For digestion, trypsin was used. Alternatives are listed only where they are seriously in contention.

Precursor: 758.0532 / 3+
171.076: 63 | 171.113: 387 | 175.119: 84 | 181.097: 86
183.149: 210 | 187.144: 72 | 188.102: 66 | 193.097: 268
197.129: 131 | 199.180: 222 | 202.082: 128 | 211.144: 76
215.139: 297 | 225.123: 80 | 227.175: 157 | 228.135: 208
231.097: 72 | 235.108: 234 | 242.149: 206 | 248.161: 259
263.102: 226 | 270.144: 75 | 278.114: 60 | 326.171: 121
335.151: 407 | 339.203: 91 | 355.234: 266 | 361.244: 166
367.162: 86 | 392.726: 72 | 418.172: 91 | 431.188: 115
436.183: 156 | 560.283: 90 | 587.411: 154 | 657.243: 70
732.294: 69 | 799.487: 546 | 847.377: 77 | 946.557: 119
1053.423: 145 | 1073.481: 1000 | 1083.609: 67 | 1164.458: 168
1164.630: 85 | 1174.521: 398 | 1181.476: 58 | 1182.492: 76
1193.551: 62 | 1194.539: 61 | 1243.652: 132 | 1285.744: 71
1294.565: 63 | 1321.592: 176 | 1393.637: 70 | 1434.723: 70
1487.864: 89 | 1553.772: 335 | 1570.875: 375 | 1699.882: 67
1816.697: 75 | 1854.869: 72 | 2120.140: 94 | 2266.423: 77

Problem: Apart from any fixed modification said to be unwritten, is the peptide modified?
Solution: Yes, it is modified: carbamidomethylation on C10.

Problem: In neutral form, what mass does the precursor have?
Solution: The expression (m/z − 1.00728) × 3 evaluates to 2271.138 Da.

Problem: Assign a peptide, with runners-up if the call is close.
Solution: AVGYNTIFYC(cam)HFPDLLLTK (prob. 99%)

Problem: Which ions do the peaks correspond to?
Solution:
171.113,b2
228.135,b3
248.161,y2
326.171,int. PDL
361.244,y3
436.183,int. GYNT
587.411,y5
799.487,y7
946.557,y8
1083.609,y9
1243.652,y10
1553.772,y12
Likely co-fragmented peptide: EITEFMNLIQSSFHC(cam)C(cam)GAK/3 at m/z 758.01, with y6 732.294, y9 1053.423, y10 1181.476, y11 1294.565